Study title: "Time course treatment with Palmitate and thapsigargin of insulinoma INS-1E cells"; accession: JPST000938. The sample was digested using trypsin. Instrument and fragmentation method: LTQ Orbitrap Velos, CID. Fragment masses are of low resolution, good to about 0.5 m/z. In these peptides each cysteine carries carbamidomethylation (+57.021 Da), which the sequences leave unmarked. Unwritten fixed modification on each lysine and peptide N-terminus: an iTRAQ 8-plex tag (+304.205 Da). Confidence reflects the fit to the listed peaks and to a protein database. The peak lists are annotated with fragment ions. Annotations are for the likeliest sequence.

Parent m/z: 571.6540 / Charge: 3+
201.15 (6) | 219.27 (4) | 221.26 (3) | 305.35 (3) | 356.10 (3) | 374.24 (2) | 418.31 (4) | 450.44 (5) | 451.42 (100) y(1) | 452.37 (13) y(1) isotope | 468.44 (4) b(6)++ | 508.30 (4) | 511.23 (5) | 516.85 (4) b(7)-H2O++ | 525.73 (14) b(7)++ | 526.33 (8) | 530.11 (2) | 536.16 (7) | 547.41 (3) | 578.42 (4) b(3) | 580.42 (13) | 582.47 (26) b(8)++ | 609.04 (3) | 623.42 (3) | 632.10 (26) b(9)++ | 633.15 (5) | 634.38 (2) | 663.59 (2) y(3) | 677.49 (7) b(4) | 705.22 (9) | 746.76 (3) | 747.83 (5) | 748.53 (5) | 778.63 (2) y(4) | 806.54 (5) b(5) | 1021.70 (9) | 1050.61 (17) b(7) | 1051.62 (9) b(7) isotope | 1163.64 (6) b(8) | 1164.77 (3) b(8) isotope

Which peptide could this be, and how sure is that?
SGEVEEDLVK - 99%

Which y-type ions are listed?
y1, y3 and y4.

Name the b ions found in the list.
b3, b4, b5, b6, b7, b8 and b9.

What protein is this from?
Kinesin family member 20B (Kif20b, A0A8I6AFD4, Rattus norvegicus), residues 1619 to 1628.